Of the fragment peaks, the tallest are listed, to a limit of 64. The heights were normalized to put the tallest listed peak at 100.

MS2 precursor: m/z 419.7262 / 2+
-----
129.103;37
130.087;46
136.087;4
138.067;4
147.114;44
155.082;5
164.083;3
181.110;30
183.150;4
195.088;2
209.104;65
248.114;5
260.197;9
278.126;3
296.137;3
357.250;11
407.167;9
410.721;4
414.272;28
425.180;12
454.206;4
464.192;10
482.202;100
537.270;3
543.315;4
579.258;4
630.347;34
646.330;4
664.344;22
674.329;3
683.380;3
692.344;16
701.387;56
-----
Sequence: HASEGPLK [very high, 99%]
Modifications: none | Formula: C36H59N11O12 | Precursor mass error: +4.0 ppm | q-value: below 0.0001 | Precursor neutral mass: 837.438 Da | Residues whose order the peaks leave open: none
Ions assigned: y(1) +K = 147.114; y(2) +L = 260.197; y(3) +P = 357.250; y(4) +G = 414.272; y(5) +E = 543.315; y(6) +S = 630.347; y(7) +A = 701.387; b(2) +HA = 209.104; b(3) +S = 296.137; b(4) +E = 425.180; b(5) +G = 482.202; b(6) +P = 579.258; b(7) +L = 692.344; y(1)-H2O = 129.103; y(1)-NH3 = 130.087; y(7)-H2O = 683.380; b(3)-H2O = 278.126; b(4)-H2O = 407.167; b(5)-H2O = 464.192; b(7)-H2O = 674.329; a(2) = 181.110; a(5) = 454.206; a(7) = 664.344; p-H2O++ = 410.721; internal-GP = 155.082

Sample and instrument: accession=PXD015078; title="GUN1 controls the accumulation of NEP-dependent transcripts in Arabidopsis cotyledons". Sample source (organism): Arabidopsis thaliana. The digest was prepared with trypsin. Acquisition instrument: Q Exactive.